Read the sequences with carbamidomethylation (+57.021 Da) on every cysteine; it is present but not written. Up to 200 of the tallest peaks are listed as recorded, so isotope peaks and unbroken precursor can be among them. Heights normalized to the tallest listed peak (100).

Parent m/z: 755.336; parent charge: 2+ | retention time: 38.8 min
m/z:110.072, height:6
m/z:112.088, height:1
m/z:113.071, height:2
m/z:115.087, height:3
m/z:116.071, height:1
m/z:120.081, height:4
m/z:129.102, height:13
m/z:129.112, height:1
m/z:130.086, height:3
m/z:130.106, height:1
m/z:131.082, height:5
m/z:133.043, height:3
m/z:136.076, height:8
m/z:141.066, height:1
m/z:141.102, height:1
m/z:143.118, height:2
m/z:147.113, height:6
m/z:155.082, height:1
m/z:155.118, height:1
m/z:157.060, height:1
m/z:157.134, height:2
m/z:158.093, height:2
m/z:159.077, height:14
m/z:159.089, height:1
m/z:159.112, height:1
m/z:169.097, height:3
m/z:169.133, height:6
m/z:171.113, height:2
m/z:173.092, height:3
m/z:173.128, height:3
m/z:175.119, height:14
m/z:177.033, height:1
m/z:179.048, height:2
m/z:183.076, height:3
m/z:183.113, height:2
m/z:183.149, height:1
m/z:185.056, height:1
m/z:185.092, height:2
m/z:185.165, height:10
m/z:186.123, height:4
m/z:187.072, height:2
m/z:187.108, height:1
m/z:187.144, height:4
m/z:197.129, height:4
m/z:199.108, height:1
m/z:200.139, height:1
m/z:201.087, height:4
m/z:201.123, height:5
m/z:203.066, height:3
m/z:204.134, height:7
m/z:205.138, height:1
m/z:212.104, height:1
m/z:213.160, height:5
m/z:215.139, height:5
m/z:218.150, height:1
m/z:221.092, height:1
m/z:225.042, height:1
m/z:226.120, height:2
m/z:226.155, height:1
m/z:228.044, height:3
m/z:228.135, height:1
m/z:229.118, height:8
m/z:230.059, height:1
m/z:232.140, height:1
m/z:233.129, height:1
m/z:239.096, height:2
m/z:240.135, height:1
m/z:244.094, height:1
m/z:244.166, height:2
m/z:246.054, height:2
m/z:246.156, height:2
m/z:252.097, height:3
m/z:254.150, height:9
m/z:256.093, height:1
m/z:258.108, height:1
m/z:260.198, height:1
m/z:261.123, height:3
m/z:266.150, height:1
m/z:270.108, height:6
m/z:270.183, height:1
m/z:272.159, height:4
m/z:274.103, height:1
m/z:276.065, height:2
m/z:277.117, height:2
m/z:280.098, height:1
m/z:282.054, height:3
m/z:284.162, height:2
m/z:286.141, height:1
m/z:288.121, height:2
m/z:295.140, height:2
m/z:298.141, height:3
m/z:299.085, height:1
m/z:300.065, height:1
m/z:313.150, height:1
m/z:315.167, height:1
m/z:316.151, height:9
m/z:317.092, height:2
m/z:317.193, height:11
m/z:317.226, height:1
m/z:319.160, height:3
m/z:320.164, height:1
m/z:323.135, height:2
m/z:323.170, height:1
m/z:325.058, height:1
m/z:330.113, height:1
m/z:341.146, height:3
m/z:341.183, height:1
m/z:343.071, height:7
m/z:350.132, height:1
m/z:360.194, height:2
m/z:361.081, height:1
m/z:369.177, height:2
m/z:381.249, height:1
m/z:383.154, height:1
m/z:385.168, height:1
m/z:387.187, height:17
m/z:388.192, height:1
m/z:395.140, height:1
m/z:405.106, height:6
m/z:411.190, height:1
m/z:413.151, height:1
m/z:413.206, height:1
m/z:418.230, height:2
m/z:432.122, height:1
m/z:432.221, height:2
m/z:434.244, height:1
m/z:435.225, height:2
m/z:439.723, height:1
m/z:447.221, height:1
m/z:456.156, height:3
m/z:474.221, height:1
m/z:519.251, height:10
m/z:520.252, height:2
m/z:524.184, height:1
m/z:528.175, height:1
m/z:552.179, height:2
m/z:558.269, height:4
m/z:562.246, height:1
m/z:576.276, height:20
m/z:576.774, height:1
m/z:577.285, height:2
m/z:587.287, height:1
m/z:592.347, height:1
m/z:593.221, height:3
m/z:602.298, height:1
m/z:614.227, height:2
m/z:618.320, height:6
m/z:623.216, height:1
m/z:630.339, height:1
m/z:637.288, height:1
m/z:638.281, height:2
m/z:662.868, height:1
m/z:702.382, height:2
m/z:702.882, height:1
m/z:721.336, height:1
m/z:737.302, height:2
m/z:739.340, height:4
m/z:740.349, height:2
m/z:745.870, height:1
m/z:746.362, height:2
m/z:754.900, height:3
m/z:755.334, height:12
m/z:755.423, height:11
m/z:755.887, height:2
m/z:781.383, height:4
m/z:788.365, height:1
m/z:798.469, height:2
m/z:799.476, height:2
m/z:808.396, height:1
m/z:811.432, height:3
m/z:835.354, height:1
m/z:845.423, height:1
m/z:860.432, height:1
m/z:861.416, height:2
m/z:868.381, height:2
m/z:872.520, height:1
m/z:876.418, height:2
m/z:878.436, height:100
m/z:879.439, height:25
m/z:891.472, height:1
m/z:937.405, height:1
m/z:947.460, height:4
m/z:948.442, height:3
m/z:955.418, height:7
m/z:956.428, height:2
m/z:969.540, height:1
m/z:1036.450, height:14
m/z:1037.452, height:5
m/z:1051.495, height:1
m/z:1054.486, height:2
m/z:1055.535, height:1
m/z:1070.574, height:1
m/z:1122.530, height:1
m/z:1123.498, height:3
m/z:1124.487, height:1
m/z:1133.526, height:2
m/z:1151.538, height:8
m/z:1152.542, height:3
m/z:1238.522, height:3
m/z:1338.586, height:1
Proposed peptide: AVTSDDAMTADWAR [85%]
Modifications: none; Formula: C62H96N18O24S; Intensity explained: 11%; Bonds covered: 5 of 13; Observed mass: 1508.657 Da
Annotation:
imm(R-NH3) 112.09
imm(R) 129.11
a2 143.12
y1-NH3 158.09
imm(W) 159.09
b2 171.11
y1 175.12
a3 244.17
y2 246.16
b3-H2O 254.15
b3 272.16
b4-H2O 341.18
b5 474.22
precursor²⁺ 755.33
y9 1036.45
y9 isotope 1037.45
y11 1238.52

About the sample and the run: The origin of the sample is Moorella thermoacetica ATCC 39073. Sample details: strain: ATCC 39073; material: spores; treatment: sporulation at 55 °C; medium: meat liver agar; extract: total spore protein extract. The digestion used trypsin. Tandem mass spectra were obtained on Exactive Plus by means of HCD fragmentation.